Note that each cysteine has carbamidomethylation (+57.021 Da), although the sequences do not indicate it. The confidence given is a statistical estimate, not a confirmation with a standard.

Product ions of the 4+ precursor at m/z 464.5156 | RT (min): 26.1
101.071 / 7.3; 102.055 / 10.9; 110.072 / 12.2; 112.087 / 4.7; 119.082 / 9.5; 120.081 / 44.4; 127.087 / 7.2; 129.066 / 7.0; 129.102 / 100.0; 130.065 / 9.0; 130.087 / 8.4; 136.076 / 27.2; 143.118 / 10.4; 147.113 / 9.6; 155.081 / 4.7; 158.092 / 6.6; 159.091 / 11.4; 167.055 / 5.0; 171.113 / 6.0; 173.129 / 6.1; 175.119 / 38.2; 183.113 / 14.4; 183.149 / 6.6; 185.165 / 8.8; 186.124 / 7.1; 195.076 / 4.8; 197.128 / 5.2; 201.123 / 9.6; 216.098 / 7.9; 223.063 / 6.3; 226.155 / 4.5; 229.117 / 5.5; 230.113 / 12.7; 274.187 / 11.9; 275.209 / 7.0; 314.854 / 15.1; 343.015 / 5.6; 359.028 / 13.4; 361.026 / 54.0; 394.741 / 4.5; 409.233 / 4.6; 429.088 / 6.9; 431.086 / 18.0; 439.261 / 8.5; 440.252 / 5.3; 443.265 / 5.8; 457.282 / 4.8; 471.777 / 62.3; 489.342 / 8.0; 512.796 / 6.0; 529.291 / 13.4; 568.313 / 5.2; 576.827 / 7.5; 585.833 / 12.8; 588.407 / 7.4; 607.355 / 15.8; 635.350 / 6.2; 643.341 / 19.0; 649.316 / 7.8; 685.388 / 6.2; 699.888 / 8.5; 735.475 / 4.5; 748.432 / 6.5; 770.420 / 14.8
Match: KVTQLDLDGPKELSRR
Match confidence: near certain, 99%
Calculated monoisotopic mass: 1854.0323 Da
Error: +0.5 ppm
Share of listed intensity explained: 29%
Backbone bonds with an ion: 8 of 15
Protein: 28 kDa heat- and acid-stable phosphoprotein (PDAP1, Q13442)
Protein positions: 95-110
Order not shown by the fragments: K1-Q4, K11-R15
Fragment ions: 101.071 Imm-Q, 102.055 Imm-E, 112.087 Imm-R-NH3, 158.092 y1-NH3+, 175.119 y1+, 314.854 y8+++, 394.741 y6++, 440.252 b4-NH3+, 443.265 y7++, 457.282 b4+, 471.777 y8++, 529.291 y9++, 576.827 y10-H2O++, 585.833 y10++, 643.341 y11++, 685.388 b6+, 699.888 y12++

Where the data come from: Material from Homo sapiens was analysed. Sample details: material: peripheral blood mononuclear cells; treatment: inflammatory stimulation plus dexamethasone; extract: nuclear proteins; method: Q Exactive LC-MS/MS. The proteins were cleaved with trypsin. Precursors were fragmented using HCD.